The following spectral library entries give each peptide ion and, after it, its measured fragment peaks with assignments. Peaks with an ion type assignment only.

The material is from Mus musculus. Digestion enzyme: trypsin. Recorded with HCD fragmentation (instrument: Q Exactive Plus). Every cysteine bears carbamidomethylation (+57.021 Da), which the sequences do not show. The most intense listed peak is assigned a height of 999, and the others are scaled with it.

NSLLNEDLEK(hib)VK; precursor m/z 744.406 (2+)
(129.102,197) y1-H2O
(130.086,161) y1-NH3
(147.113,304) y1
(173.129,175) internal SL-CO
(174.088,372) a2
(183.113,107) internal SL-H2O
(184.072,214) b2-H2O
(199.181,195) internal LL-CO
(201.124,178) internal SL
(202.083,795) b2
(227.176,89) internal LL
(228.136,111) internal LN
(229.117,90) internal DL
(243.134,179) internal LE
(246.181,223) y2
(287.172,163) a3
(297.156,567) b3-H2O
(298.141,248) b3-NH3
(315.167,999) b3
(326.173,166) internal EK(hib)-H2O
(341.220,109) internal LLN
(344.182,121) internal EK(hib)
(359.120,210) internal NED
(457.265,88) internal LEK(hib)
(460.315,538) y3
(472.205,160) internal LNED
(571.344,143) y4-H2O
(572.289,95) internal DLEK(hib)
(589.356,315) y4
(702.440,292) y5
(817.469,389) y6
(946.520,268) y7
(1043.521,150) y8-NH3
(1060.554,756) y8
(1173.636,560) y9
Posterior probability: 90%

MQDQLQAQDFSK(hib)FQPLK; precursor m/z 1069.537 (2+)
(101.071,156) imm. Q
(104.053,530) imm. M
(120.081,101) imm. F
(129.102,138) y1-H2O
(147.113,315) y1
(183.150,339) internal PL-CO
(211.145,196) internal PL
(242.151,187) internal QL
(243.080,195) b2-NH3
(244.093,805) internal QD
(260.107,852) b2
(260.198,220) y2
(302.172,105) internal SK(hib)
(357.177,185) internal DQL
(357.251,999) y3
(372.152,311) internal QDQ
(375.134,506) b3
(467.300,323) y4-H2O
(468.280,444) y4-NH3
(485.237,144) internal QDQL
(485.315,158) y4
(486.168,163) b4-NH3
(490.265,116) internal K(hib)FQ
(503.193,362) b4
(588.287,97) a5
(616.286,181) b5
(632.377,321) y5
(846.500,163) y6
(933.541,227) y7
(1080.607,210) y8
(1195.645,204) y9
(1306.667,162) y10-NH3
(1323.698,237) y10
(1504.805,102) y12-H2O
(1635.869,129) y13
Posterior probability: 90%